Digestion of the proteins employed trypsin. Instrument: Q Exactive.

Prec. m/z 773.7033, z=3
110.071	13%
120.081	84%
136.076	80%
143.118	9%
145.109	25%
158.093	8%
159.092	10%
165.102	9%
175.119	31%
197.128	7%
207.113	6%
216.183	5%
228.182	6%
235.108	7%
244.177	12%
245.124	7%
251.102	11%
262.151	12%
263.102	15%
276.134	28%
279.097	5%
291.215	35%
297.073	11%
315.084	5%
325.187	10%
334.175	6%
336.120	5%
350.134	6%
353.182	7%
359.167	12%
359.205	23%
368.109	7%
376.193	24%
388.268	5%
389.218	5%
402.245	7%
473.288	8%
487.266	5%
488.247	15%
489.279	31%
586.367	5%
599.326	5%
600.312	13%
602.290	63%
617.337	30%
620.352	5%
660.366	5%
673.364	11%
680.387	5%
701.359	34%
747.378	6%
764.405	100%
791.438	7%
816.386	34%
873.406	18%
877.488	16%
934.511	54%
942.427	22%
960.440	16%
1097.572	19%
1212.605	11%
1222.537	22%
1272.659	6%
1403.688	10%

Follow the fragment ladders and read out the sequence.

The precursor sits at m/z 773.7033 with charge 3+, so the neutral mass is 2318.088 Da.

The y series goes from the C-terminus, and its starting value is water plus a proton (19.018):
y1 175.119: +156.101 = R
y2 262.151: +87.032 = S
y3 376.193: +114.042 = N
y4 489.279: +113.086 = L/I
y5 617.337: +128.058 = Q
y6 764.405: +147.068 = F
y7 877.488: +113.083 = L/I
y8 934.511: +57.023 = G
y9 1097.572: +163.061 = Y
y10 1212.605: +115.033 = D
From the end of the y ladder to the whole peptide (MH+): 1106.49 = an unresolved gap

Start at 1.007 (a proton) and follow the b series from the N-terminus:
b1 244.177: +243.170 = V with the terminal +144.10
b2 359.205: +115.028 = possibly D
b3 488.247: +129.042 = E
b4 602.290: +114.043 = N
b5 701.359: +99.069 = V
b6 816.386: +115.027 = D
b7 873.406: +57.020 = G
b8 960.440: +87.034 = S
b10 1222.537: +262.097 = maybe D + F, or M + M; order not shown

Across the two ladders, b 960.440 to the complement of y 1212.605: 147.06 = F

So far the sequence reads (+144.10)-V(115.028 Da)ENVDGSFDYGLFQLNSR, with masses in place of the unread parts. L is written for L/I.

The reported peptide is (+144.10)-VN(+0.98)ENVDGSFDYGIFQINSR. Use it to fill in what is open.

N(+0.98) weighs 115.027, for the gap of 115.028.
Total: 2318.094 Da calculated, 2318.088 Da from the precursor.

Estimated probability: 0.98
Ions assigned: [(120.081, "Imm-F"), (136.076, "Imm-Y"), (145.109, "tag ion"), (158.093, "y1-NH3"), (175.119, "y1"), (207.113, "int(SF-CO)"), (216.183, "a1"), (235.108, "int(SF)"), (244.177, "b1"), (245.124, "y2-NH3"), (251.102, "int(DY-CO)"), (262.151, "y2"), (263.102, "int(FD)"), (276.134, "int(FQ)"), (279.097, "int(DY)"), (334.175, "int(YGI)"), (336.120, "int(DYG)"), (350.134, "int(SFD)"), (359.167, "y3-NH3"), (359.205, "b2"), (376.193, "y3"), (389.218, "int(IFQ)"), (488.247, "b3"), (489.279, "y4"), (599.326, "y5-H2O"), (600.312, "y5-NH3"), (602.290, "b4"), (617.337, "y5"), (673.364, "a5"), (701.359, "b5"), (747.378, "y6-NH3"), (764.405, "y6"), (816.386, "b6"), (873.406, "b7"), (877.488, "y7"), (934.511, "y8"), (942.427, "b8-H2O"), (960.440, "b8"), (1097.572, "y9"), (1212.605, "y10"), (1222.537, "b10")]